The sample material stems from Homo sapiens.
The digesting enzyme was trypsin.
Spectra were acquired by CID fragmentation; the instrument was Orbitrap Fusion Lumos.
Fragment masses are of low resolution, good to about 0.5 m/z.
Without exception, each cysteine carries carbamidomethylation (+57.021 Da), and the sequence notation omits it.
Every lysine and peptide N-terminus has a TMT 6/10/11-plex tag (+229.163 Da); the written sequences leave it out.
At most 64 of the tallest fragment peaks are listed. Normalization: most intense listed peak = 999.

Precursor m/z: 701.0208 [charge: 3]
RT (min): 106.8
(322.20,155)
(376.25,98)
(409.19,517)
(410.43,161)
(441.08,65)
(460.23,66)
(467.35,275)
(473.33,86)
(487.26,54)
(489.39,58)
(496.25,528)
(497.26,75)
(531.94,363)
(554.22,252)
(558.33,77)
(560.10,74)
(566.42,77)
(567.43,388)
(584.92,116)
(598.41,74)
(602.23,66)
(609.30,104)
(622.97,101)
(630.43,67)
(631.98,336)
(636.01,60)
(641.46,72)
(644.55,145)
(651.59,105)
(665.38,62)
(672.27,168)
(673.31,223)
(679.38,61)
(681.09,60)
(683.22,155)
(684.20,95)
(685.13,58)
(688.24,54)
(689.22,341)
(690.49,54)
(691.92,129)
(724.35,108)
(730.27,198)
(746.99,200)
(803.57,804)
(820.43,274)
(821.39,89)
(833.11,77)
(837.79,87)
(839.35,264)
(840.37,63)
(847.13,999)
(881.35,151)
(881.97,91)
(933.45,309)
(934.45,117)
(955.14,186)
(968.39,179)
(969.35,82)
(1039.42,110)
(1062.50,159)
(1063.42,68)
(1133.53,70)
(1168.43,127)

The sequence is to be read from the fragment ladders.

At charge 3+, a precursor m/z of 701.0208 gives a neutral mass of 2100.041 Da.

Reading from the C-terminal end, the y series starts at water plus a proton (19.018):
y2 322.20: +303.18 = a mass that would fit F + R, or M(+15.99) + R
y3 409.19: +86.99 = S
y4 496.25: +87.06 = S
y5 609.30: +113.05 = L/I
y6 724.35: +115.05 = D
y7 839.35: +115.00 = D
y8 968.39: +129.04 = E
y9 1039.42: +71.03 = A
y10 1168.43: +129.01 = E
MH+ minus the last y ion: 932.62 = a gap, left open

b ions read from the N-terminal end; the starting point is a proton (1.007):
b? 558.33: +557.32 = a gap, left open
b? 673.31: +114.98 = D
b? 820.43: +147.12 = F
b? 933.45: +113.02 = L/I
b? 1062.50: +129.05 = E
b? 1133.53: +71.03 = A

Combined: <557.32>DFLEAEDDLSS<303.18>. These steps give only the mass of each gap. Any L could be I.

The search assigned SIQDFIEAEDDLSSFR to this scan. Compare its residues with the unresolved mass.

[+229.1629]-SIQ weighs 557.338, for the gap of 557.32.
FR weighs 303.170, for the gap of 303.18.
Whole peptide: calculated 2100.021 Da, measured 2100.041.

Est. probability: 0.99
Assigned peaks: b13^2 = 847.13; b12^2 = 803.57; y4 = 496.25; y3 = 409.19; b8^2 = 567.43; b7^2 = 531.94; b10^2 = 689.22; b9^2 = 631.98; b6 = 933.45; b6^2 = 467.35; b5 = 820.43; y7 = 839.35; b4 = 673.31; b11^2 = 746.99; b15-H2O^2 = 955.14; y8 = 968.39; b7 = 1062.50; y2 = 322.20; b14-H2O^2 = 881.35; y10 = 1168.43; b6 13C = 934.45; y10^2 = 584.92; y9 = 1039.42; y6 = 724.35; y5 = 609.30; b9-H2O^2 = 622.97; y8 13C = 969.35; b3 = 558.33; y4 13C = 497.26; y11^2 = 641.46; b8 = 1133.53; b7 13C = 1063.42; y7 13C = 840.37